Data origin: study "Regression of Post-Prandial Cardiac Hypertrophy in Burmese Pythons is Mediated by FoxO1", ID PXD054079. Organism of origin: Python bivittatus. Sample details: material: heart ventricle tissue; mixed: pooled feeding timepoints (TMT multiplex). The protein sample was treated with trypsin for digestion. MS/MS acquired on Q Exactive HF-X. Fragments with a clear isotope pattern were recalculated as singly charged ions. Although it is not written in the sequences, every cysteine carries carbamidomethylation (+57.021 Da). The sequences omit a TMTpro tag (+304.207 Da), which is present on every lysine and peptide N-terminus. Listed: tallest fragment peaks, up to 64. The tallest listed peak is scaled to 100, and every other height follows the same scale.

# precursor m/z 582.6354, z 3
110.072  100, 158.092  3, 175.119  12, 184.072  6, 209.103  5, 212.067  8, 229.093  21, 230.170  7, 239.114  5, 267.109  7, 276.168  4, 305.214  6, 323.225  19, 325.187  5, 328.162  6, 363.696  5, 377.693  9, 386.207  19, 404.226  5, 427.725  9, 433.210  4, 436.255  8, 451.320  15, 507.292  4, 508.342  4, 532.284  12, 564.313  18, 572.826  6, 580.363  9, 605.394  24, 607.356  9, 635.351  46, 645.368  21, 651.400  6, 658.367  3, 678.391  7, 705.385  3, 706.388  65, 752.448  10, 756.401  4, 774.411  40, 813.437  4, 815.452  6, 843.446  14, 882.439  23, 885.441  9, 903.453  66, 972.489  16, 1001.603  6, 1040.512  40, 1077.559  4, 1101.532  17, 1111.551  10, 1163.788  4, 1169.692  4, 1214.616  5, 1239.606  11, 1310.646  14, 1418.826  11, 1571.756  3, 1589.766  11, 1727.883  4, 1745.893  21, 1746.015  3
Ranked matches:
* MAGAAHEELQQTR, 99%
Precursor error: -0.4 ppm; Matched intensity: 69%; Backbone bonds with an ion: 12 of 12; Protein's organism: Python bivittatus; Peptide ends: one end was not made by the enzyme; Order not fixed by the main ion series: none
Peak identities:
- 110.072: immonium H
- 158.092: y1-NH3
- 175.119: y1
- 209.103: int(AH)
- 239.114: int(HE-CO)
- 267.109: int(HE)
- 276.168: y2
- 305.214: whole tag
- 404.226: y3
- 436.255: b1
- 507.292: b2
- 532.284: y4
- 564.313: b3
- 607.356: a4
- 635.351: b4
- 645.368: y5
- 678.391: a5
- 706.388: b5
- 756.401: y6-H2O
- 774.411: y6
- 815.452: a6
- 843.446: b6
- 885.441: y7-H2O
- 903.453: y7
- 972.489: b7
- 1040.512: y8
- 1101.532: b8
- 1111.551: y9
- 1214.616: b9
- 1239.606: y11
- 1310.646: y12
- 1745.893: precursor